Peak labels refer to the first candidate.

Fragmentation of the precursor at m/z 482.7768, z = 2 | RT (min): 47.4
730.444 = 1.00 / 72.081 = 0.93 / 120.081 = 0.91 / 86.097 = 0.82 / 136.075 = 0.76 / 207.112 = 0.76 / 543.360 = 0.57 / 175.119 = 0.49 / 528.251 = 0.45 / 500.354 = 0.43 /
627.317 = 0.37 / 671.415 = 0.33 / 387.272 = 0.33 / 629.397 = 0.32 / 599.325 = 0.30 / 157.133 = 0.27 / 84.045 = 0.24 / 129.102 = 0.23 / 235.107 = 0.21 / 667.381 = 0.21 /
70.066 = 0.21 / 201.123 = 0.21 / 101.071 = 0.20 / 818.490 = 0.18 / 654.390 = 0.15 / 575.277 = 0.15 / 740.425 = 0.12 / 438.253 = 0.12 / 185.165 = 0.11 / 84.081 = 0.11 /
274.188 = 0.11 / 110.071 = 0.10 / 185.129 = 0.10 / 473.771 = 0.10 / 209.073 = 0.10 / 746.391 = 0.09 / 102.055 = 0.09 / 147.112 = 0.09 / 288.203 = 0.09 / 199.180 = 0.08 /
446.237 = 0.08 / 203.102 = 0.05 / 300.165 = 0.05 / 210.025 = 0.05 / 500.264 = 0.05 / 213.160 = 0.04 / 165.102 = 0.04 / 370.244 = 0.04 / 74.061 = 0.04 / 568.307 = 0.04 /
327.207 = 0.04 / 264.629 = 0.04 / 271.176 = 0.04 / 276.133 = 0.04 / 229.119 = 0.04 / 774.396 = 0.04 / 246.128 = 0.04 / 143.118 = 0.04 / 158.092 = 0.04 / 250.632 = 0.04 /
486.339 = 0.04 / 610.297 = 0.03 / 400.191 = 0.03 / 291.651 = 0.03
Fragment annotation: 72.081 [immonium V] | 74.061 [immonium T] | 84.045 [immonium E-H2O] | 86.097 [immonium L/I] | 102.055 [immonium E] | 136.075 [immonium Y] | 158.092 [y1-NH3] | 175.119 [y1] | 185.165 [int. LV-CO] | 207.112 [a2] | 213.160 [int. LV] | 235.107 [b2] | 274.188 [y2] | 370.244 [y3-NH3] | 387.272 [y3] | 438.253 [y7-H2O^2] | 473.771 [prec-H2O^2] | 500.354 [y4] | 629.397 [y5] | 730.444 [y6]
Best candidate: AYTELLVR
Probability: 0.99
Modifications: none; Chemical formula: C44H73N11O13; Theoretical neutral mass: 963.5389 Da; Error: +0.1 ppm; Share of listed intensity explained: 52%; Cleavages seen: 6 of 7; Order taken from the database: A1-Y2

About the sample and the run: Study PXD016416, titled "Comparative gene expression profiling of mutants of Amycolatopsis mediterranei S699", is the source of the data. The biological material was derived from Amycolatopsis mediterranei S699. Sample conditions: material: cells. The sample was digested using trypsin. Instrument | Q Exactive.